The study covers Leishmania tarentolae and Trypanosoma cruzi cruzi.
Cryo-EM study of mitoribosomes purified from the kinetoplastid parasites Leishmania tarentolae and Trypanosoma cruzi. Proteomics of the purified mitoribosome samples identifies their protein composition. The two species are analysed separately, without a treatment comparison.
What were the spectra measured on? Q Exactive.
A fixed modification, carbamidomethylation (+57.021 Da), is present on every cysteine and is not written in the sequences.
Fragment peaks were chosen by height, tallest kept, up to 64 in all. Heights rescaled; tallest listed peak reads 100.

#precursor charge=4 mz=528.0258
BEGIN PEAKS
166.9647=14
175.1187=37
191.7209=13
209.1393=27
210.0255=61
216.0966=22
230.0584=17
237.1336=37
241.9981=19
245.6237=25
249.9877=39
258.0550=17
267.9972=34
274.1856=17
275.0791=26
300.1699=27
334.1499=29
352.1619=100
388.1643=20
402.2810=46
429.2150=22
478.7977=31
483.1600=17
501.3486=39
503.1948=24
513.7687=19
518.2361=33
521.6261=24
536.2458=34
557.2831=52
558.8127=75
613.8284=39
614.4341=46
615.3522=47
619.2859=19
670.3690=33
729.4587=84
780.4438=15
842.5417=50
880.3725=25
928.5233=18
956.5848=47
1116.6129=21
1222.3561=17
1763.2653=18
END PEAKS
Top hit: HVDPSTNELCNLDLVKVR, high, 99%
PTMs: only the fixed ones
Elemental formula: C89H149N27O30S
Calculated monoisotopic mass: 2108.0684 Da
Error: +2.7 ppm
Bond coverage: 13 of 17
Observed mass: 2108.074 Da
Stretches of unproven order: H1-V2, P4-S5, T6-E8
Assignments:
352.1619 → b3
729.4587 → y6
558.8127 → y9^2+
842.5417 → y7
956.5848 → y8
615.3522 → y10^2+
402.2810 → y3
614.4341 → y5
501.3486 → y4
237.1336 → b2
175.1187 → y1
536.2458 → b5
518.2361 → b5-H2O
478.7977 → y8^2+
334.1499 → b3-H2O
209.1393 → a2
275.0791 → CN internal
880.3725 → b8
503.1948 → CNLD internal
216.0966 → TN internal
1116.6129 → y9
388.1643 → LCN internal
619.2859 → b6-H2O
274.1856 → y2